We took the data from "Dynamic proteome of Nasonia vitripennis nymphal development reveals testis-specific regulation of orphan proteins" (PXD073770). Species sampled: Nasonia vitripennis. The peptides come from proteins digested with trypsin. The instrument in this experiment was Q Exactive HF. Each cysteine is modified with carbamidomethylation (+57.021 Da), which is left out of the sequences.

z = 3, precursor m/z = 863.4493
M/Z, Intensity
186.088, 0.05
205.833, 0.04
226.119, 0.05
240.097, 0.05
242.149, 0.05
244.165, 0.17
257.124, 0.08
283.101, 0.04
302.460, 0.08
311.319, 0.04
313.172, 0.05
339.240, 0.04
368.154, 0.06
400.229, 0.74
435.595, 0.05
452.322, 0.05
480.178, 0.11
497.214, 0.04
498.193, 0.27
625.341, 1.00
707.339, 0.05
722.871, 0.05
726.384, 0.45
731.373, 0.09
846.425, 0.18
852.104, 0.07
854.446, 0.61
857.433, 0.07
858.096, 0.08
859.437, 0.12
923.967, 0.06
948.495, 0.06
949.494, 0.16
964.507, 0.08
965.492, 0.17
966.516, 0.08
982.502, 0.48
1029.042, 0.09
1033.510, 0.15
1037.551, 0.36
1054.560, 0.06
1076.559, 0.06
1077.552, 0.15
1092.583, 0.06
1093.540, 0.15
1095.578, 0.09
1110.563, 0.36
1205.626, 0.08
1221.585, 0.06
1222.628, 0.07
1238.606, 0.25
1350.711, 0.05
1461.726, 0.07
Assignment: QGNNTPLKLQQQQQQQTPQPQR
Chance of being right: 90%
Other candidates: -
Elemental formula: C107H178N38O37; Calculated monoisotopic mass: 2587.3215 Da; Mass error: +1.8 ppm; Backbone bonds with an ion: 9 of 21; Observed mass: 2587.326 Da; Stretches of unproven order: Q1-G2, N3-T5, P6-Q12, P18-Q19, P20-R22
What each peak is: 186.088 -> b2, 226.119 -> int(PQ), 242.149 -> int(LQ), 257.124 -> int(QQ), 283.101 -> b3-NH3, 313.172 -> y5^2, 339.240 -> int(PLK), 400.229 -> y3, 452.322 -> int(PLKL), 497.214 -> b5-H2O, 498.193 -> b5-NH3, 625.341 -> y5, 707.339 -> b7-H2O, 726.384 -> y6, 731.373 -> b13-NH3^2, 854.446 -> y7, 857.433 -> precursor-H2O^3, 859.437 -> b15-NH3^2, 923.967 -> y15-NH3^2, 949.494 -> b9-NH3, 964.507 -> y8-H2O, 965.492 -> y8-NH3, 982.502 -> y8, 1029.042 -> y17-NH3^2, 1037.551 -> y17^2, 1077.552 -> b10-NH3, 1093.540 -> y9-NH3, 1110.563 -> y9, 1205.626 -> b11-NH3, 1221.585 -> y10-NH3, 1238.606 -> y10, 1350.711 -> b12, 1461.726 -> b13-NH3